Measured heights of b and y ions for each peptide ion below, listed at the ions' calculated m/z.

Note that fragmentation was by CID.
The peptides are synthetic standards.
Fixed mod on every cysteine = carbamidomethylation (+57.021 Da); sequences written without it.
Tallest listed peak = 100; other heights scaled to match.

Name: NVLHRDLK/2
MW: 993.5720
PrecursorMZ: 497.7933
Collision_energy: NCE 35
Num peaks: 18
147.113 3 y1
214.119 9 b2
260.197 48 y2
310.685 2 b5²⁺
327.203 9 b3
334.696 1 y5²⁺
368.198 4 b6²⁺
375.224 2 y3
391.238 24 y6²⁺
424.741 11 b7²⁺
440.772 3 y7²⁺
464.262 4 b4
531.325 7 y4
620.363 3 b5
668.384 21 y5
735.390 100 b6
781.468 25 y6
848.474 15 b7

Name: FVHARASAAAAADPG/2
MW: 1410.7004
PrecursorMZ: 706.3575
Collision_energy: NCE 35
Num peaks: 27
288.119 5 y3
359.156 13 y4
384.203 2 b3
430.193 3 y5
456.246 3 b9²⁺
491.764 8 b10²⁺
501.230 3 y6
514.760 1 y12²⁺
527.283 10 b11²⁺
562.802 9 b12²⁺
572.267 3 y7
583.289 4 y13²⁺
611.341 2 b5
620.315 100 b13²⁺
632.823 8 y14²⁺
643.305 2 y8
668.841 15 b14²⁺
682.378 3 b6
769.410 2 b7
840.448 5 b8
911.485 7 b9
982.522 10 b10
1028.512 1 y12
1053.559 4 b11
1124.596 12 b12
1165.571 1 y13
1239.623 34 b13

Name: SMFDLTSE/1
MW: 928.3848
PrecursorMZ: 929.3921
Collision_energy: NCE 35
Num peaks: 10
336.140 3 y3
366.148 3 b3
449.224 10 y4
481.175 13 b4
564.251 45 y5
594.259 48 b5
695.307 100 b6
711.320 20 y6
782.339 42 b7
842.360 1 y7